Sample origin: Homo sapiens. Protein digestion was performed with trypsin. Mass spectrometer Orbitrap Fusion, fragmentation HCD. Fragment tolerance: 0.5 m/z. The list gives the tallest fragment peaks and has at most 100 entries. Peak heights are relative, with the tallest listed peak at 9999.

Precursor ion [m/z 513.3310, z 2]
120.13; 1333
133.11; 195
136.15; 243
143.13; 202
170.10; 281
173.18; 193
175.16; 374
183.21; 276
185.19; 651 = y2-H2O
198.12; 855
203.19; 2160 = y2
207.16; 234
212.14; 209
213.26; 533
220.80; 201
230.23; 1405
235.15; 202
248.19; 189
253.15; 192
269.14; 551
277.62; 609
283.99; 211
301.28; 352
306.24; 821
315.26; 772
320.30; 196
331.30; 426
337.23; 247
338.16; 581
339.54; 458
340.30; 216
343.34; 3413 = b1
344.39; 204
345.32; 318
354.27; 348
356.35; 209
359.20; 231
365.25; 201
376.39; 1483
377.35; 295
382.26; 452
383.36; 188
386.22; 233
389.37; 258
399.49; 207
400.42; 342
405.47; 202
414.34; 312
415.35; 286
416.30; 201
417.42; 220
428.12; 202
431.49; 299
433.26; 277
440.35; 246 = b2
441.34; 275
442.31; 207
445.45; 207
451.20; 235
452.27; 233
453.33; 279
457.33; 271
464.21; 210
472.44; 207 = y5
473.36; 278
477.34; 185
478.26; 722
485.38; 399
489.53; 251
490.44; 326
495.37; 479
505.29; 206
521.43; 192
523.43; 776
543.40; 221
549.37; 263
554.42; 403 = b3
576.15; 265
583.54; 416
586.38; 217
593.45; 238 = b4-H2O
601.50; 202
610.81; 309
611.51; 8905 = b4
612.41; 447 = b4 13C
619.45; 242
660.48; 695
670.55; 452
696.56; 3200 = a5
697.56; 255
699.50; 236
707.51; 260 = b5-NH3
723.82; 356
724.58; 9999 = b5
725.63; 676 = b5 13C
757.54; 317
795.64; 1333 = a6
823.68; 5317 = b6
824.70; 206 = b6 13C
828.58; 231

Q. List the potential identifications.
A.
  [+229.1629]-LPNGLVIA (98%)

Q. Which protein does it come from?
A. Cytochrome b-c1 complex subunit 2, mitochondrial (UQCRC2, P22695), residues 43 to 50.

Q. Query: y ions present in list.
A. y2 and y5.